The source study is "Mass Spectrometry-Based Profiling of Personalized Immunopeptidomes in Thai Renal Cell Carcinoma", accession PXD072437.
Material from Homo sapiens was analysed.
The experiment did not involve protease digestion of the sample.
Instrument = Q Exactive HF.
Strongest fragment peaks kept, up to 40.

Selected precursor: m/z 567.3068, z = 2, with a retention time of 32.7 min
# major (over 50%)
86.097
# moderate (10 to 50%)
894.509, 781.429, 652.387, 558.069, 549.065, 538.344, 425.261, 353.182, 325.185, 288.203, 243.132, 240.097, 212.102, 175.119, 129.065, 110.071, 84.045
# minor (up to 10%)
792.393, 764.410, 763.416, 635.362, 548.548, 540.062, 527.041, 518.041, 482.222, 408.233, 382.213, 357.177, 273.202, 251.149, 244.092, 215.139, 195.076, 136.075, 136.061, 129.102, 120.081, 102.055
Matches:
* [Gln->pyro-Glu]-QQLENIHLR (confidence 0.99)
Elemental formula: C49H80N16O15; Monoisotopic mass: 1132.5989 Da; Cleavages seen: 7 of 8; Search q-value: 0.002; Protein match: COMM domain-containing protein 10 (COMMD10, Q9Y6G5); Residues: 94-102; Taxon: Homo sapiens; Measured neutral mass: 1132.599 Da
Fragment assignments: 84.045 [a1]; 86.097 [immonium L/I]; 102.055 [immonium E]; 110.071 [immonium H]; 175.119 [y1]; 212.102 [a2]; 215.139 [internal-LE-CO]; 240.097 [b2]; 243.132 [internal-LE]; 244.092 [internal-EN]; 251.149 [internal-IH]; 288.203 [y2]; 325.185 [a3]; 353.182 [b3]; 357.177 [internal-LEN]; 382.213 [y6-H2O^2+]; 408.233 [y3-NH3]; 425.261 [y3]; 482.222 [b4]; 538.344 [y4]; 635.362 [y5-NH3]; 652.387 [y5]; 763.416 [y6-H2O]; 764.410 [y6-NH3]; 781.429 [y6]; 894.509 [y7]